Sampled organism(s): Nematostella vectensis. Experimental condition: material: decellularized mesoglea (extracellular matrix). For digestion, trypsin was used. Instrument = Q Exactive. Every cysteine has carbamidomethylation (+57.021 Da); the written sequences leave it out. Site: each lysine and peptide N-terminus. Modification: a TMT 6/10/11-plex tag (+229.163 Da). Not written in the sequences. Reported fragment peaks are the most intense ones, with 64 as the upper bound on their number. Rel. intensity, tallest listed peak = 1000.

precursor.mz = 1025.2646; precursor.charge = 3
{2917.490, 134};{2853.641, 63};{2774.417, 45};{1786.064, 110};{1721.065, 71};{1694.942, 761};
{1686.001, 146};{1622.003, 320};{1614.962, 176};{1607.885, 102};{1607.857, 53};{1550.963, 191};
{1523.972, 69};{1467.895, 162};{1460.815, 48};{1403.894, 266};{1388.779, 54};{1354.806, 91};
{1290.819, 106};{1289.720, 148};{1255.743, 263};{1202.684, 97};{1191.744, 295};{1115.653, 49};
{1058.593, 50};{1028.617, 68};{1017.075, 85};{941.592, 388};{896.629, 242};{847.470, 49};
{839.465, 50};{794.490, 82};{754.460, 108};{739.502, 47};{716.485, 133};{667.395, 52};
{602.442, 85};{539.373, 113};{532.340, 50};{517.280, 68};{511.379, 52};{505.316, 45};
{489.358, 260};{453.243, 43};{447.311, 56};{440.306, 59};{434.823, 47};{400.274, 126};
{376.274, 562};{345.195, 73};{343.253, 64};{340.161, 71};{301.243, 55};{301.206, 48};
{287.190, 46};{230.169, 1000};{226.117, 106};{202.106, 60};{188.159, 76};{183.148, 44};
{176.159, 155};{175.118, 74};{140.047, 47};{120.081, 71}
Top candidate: PLVKPM(ox)DVLFAVSSSSPQNLLK
Probability: 65%
Also possible: PLVKP(ox)MDVLFAVSSSSPQNLLK, 30%
Ion assignments, assuming the first:
mz,ion
376.27,y1 +K
489.36,y2 +L
602.44,y3 +L
716.49,y4 +N
941.59,y6 +PQ
1028.62,y7 +S
1115.65,y8 +S
1202.68,y9 +S
1289.72,y10 +S
1388.78,y11 +V
440.31,b2 +PL
539.37,b3 +V
896.63,b4 +K
1255.74,b7 +PM(ox)D
1354.81,b8 +V
1467.90,b9 +L
1614.96,b10 +F
1686.00,b11 +A
1191.74,b7-CH4SO
1290.82,b8-CH4SO
1403.89,b9-CH4SO
1550.96,b10-CH4SO
1622.00,b11-CH4SO
1721.07,b12-CH4SO
1058.59,b16-NH3 2+
511.38,a3
340.16,internal PQN
453.24,internal PQNL
120.08,Imm-F
230.17,cleaved tag